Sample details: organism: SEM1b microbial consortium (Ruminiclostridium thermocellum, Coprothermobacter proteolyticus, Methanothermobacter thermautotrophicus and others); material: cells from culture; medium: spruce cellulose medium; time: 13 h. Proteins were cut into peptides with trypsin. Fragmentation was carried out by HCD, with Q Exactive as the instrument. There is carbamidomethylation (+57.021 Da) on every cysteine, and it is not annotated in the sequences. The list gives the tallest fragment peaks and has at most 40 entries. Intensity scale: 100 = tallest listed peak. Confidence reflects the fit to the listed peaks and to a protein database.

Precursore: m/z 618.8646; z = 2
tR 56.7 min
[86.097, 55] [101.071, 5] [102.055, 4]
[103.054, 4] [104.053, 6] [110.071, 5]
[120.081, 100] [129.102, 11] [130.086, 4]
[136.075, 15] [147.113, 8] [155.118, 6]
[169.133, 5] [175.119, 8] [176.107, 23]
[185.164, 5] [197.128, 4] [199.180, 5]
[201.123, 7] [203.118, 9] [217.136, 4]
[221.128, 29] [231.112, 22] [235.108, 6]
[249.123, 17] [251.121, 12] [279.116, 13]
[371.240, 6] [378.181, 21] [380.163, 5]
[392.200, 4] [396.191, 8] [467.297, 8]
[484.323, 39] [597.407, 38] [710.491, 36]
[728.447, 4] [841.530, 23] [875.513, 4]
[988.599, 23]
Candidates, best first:
1) FTFMILPVRI	firm
Mods: none; Precursor mass error: +3.7 ppm; Intensity explained: 76%; Bonds covered: 5 of 9; Observed mass: 1235.715 Da
Peak assignments: y4 (484.32), y5 +L (597.41), y6 +I (710.49), y7 +M (841.53), y8 +F (988.60), b2 +FT (249.12), b3 +F (396.19), y4-NH3 (467.30), b2-H2O (231.11), b3-H2O (378.18), a2 (221.13), int(PV-CO) (169.13), int(PV) (197.13), int(FM-CO) (251.12), int(FM) (279.12), int(TFM) (380.16), int(FMI) (392.20), immonium L/I (86.10), immonium M (104.05), immonium F (120.08)